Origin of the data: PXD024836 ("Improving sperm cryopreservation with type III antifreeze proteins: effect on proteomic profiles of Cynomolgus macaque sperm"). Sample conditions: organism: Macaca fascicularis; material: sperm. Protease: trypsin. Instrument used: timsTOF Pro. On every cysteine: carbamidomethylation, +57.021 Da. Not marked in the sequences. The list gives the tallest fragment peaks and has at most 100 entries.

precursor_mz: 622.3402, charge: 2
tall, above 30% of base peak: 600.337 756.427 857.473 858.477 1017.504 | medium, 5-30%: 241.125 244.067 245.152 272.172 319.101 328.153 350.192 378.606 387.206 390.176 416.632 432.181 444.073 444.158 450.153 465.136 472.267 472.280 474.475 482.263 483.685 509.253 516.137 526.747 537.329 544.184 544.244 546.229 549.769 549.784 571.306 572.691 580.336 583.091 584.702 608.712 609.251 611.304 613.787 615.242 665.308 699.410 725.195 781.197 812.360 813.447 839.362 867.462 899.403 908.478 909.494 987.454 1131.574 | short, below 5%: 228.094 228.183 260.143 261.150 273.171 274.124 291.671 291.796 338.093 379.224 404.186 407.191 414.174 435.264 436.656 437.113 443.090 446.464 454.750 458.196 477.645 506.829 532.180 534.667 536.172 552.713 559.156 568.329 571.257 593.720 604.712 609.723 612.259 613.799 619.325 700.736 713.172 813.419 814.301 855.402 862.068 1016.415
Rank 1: LICTGVQSLPR (confidence 0.99)
Mods: only the fixed ones
Molecular formula: C53H94N16O16S
Theoretical neutral mass: 1242.6754 Da
Error: -7.7 ppm
Intensity explained: 39%
Bond coverage: 7 of 10
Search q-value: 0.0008
Measured neutral mass: 1242.666 Da
Residues the ladder does not order: S8-L9, P10-R11
Peaks accounted for: 1017.50 = y9, 756.43 = y7, 600.34 = y5, 857.47 = y8, 509.25 = y9 2+, 472.28 = y4, 319.10 = CTG internal, 699.41 = y6, 272.17 = y2, 387.21 = b3, 291.67 = y5-H2O 2+